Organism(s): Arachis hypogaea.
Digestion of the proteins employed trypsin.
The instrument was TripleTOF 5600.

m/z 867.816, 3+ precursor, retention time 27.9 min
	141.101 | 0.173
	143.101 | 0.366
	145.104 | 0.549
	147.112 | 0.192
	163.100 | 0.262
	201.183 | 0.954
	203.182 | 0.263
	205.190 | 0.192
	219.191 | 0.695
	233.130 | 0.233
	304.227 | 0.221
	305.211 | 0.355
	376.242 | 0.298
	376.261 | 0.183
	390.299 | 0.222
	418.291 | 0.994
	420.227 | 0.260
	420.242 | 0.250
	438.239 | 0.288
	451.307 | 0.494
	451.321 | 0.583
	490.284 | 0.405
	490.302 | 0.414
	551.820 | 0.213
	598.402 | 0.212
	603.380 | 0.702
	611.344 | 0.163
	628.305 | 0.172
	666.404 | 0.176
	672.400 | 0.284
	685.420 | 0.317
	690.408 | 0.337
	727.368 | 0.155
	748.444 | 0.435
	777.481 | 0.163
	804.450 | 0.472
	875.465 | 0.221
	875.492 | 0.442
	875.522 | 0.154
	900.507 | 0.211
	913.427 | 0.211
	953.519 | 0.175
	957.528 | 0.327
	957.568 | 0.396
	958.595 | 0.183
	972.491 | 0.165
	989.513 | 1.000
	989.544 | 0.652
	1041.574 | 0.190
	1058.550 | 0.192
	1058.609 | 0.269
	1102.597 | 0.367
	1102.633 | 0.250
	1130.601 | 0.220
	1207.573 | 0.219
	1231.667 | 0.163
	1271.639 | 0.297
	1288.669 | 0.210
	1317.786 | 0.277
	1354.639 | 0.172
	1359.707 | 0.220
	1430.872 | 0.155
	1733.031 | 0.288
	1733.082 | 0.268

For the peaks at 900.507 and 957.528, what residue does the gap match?
They sit 57.021 apart, and that matches glycine (G) (residue mass 57.021).

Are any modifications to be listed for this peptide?
The answer is yes: an iTRAQ 8-plex tag on the N-terminus and an iTRAQ 8-plex tag on K20.

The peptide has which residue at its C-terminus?
K, that is, lysine.

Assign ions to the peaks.
451.321 y1 +K(itraq8), 685.420 y3 +SF, 900.507 y5 +NT, 957.528 y6 +G, 490.284 b2 +(itraq8)-AN, 603.380 b3 +L, 690.408 b4 +S, 804.450 b5 +N, 875.492 b6 +A, 989.544 b7 +N, 1102.633 b8 +L, 1231.667 b9 +E, 1288.669 b10 +G, 1359.707 b11 +A, 672.400 b4-H2O, 972.491 b7-NH3, 1271.639 b10-NH3, 305.211 tag ion

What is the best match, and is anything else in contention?
(itraq8)-ANLSNANLEGALATGNTSFK(itraq8) 0.99

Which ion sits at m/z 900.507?
m/z 900.507 is labelled y5, which refers to the last 5 residues (NTSFK), charge 1+.

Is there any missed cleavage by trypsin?
None were missed.

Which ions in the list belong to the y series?
y1, y3, y5 and y6.

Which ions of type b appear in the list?
b2, b3, b4, b5, b6, b7, b8, b9, b10 and b11.